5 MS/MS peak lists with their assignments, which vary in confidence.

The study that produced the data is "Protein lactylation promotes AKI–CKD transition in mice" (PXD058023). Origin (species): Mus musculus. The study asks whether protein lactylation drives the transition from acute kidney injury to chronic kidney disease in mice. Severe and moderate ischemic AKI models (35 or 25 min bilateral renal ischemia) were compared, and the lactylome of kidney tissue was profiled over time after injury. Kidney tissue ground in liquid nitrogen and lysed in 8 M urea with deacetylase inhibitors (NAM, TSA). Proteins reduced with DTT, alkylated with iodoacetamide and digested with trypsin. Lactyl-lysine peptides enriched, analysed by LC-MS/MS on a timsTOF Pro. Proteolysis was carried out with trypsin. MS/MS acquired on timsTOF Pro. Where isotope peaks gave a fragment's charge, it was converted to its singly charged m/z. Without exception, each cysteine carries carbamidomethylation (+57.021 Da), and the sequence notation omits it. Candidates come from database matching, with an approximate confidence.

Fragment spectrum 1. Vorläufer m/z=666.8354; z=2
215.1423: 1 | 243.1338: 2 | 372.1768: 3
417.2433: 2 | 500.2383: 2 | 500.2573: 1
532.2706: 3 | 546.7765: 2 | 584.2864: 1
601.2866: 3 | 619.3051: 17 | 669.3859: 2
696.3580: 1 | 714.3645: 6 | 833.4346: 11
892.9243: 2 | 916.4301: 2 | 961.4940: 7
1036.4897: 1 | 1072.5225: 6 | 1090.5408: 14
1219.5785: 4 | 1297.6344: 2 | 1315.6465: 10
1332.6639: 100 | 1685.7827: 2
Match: LEEQK[+86.0368]SDLER, probability 90%
Peak annotations:
| m/z | ion |
|---|---|
| 417.24 | y(3) |
| 532.27 | y(4) |
| 619.31 | y(5) |
| 833.43 | y(6) |
| 961.49 | y(7) |
| 1090.54 | y(8) |
| 1219.58 | y(9) |
| 243.13 | b(2) |
| 372.18 | b(3) |
| 500.24 | b(4) |
| 714.36 | b(5) |
| 916.43 | b(7) |
| 601.29 | y(5)-H2O |
| 1072.52 | y(8)-H2O |
| 696.36 | b(5)-H2O |
| 215.14 | a(2) |
| 1332.66 | prec |

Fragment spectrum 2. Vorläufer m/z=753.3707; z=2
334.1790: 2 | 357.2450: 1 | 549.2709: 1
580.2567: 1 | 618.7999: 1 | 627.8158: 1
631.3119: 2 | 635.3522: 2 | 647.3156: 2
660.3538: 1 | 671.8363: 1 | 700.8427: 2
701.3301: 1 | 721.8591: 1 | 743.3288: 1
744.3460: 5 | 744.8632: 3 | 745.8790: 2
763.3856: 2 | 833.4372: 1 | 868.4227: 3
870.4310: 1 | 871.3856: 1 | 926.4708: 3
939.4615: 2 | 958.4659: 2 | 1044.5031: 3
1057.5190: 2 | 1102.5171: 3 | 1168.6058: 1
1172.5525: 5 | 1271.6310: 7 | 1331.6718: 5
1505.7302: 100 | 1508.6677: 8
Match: YAVQSK[+86.0368]YGDFNK, probability 80%; else YAVQSKYGDFNK[+86.0368], probability 5%
Peak annotations, taking the likeliest candidate:
| m/z | ion |
|---|---|
| 743.33 | y(6) |
| 1044.50 | y(8) |
| 1172.55 | y(9) |
| 1271.63 | y(10) |
| 671.84 | y(11)++ |
| 334.18 | b(3) |
| 549.27 | b(5) |
| 763.39 | b(6) |
| 926.47 | b(7) |
| 939.46 | y(7)-H2O |
| 627.82 | y(10)-NH3++ |
| 744.86 | prec-NH3++ |
| 1505.73 | prec |

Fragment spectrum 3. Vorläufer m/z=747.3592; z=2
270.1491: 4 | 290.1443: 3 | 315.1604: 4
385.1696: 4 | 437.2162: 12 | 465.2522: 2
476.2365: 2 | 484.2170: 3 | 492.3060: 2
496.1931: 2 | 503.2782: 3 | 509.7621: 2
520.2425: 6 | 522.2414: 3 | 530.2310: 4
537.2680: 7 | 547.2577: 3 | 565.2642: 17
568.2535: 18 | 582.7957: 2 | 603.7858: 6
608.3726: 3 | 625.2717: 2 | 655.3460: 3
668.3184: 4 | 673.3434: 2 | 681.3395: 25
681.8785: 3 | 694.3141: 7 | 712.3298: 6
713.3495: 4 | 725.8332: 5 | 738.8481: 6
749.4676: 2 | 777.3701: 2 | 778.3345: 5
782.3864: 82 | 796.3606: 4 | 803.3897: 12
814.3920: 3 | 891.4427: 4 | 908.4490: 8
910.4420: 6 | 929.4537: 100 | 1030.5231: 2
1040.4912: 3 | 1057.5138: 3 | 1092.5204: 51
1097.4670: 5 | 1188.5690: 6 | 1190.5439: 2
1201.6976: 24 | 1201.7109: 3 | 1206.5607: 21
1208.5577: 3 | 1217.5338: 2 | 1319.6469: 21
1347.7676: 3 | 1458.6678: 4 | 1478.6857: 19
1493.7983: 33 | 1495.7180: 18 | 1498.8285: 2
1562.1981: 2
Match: SSLNYFTLMFDR, probability 99%
Peak annotations:
| m/z | ion |
|---|---|
| 290.14 | y(2) |
| 437.22 | y(3) |
| 568.25 | y(4) |
| 681.34 | y(5) |
| 782.39 | y(6) |
| 929.45 | y(7) |
| 1092.52 | y(8) |
| 1206.56 | y(9) |
| 603.79 | y(9)++ |
| 1319.65 | y(10) |
| 565.26 | b(5) |
| 712.33 | b(6) |
| 1057.51 | b(9) |
| 270.15 | b(3)-H2O |
| 385.17 | b(4)-NH3 |
| 547.26 | b(5)-H2O |
| 694.31 | b(6)-H2O |
| 796.36 | b(7)-NH3 |
| 908.45 | b(8)-H2O |
| 537.27 | a(5) |
| 738.85 | prec-NH3++ |

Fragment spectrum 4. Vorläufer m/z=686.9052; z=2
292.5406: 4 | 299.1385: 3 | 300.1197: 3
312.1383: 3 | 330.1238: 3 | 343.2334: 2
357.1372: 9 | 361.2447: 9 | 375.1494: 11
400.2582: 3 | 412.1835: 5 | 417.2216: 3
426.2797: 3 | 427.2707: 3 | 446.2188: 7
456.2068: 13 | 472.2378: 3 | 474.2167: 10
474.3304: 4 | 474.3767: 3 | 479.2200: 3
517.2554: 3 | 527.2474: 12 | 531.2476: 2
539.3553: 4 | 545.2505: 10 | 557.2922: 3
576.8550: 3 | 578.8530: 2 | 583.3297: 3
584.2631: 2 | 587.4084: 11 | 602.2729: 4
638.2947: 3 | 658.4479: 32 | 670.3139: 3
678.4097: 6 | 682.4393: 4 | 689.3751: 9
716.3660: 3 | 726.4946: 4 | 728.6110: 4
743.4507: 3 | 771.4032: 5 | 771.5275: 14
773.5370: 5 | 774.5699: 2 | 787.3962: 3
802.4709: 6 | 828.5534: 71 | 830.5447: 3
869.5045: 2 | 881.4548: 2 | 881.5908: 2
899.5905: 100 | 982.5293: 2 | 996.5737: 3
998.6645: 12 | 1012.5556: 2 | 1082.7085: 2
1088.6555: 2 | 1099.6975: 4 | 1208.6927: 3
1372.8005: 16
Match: GTDTVAGIALIK[+86.0368]K, probability 90%
Peak annotations:
| m/z | ion |
|---|---|
| 361.24 | y(2) |
| 474.33 | y(3) |
| 587.41 | y(4) |
| 658.45 | y(5) |
| 771.53 | y(6) |
| 828.55 | y(7) |
| 899.59 | y(8) |
| 998.66 | y(9) |
| 1099.70 | y(10) |
| 375.15 | b(4) |
| 474.22 | b(5) |
| 545.25 | b(6) |
| 602.27 | b(7) |
| 1012.56 | b(11) |
| 343.23 | y(2)-H2O |
| 357.14 | b(4)-H2O |
| 456.21 | b(5)-H2O |
| 527.25 | b(6)-H2O |
| 584.26 | b(7)-H2O |
| 881.45 | b(10)-H2O |
| 1208.69 | b(12)-H2O |
| 446.22 | a(5) |
| 517.26 | a(6) |
| 1372.80 | prec |

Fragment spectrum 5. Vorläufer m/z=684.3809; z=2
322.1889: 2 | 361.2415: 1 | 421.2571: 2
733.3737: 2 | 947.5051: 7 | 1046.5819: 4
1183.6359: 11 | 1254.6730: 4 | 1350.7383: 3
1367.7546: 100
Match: IAHVTLNEEK[+86.0368]K, probability 85%
Peak annotations:
| m/z | ion |
|---|---|
| 361.24 | y(2) |
| 733.37 | y(5) |
| 947.51 | y(7) |
| 1046.58 | y(8) |
| 1183.64 | y(9) |
| 1254.67 | y(10) |
| 322.19 | b(3) |
| 421.26 | b(4) |
| 1367.75 | prec |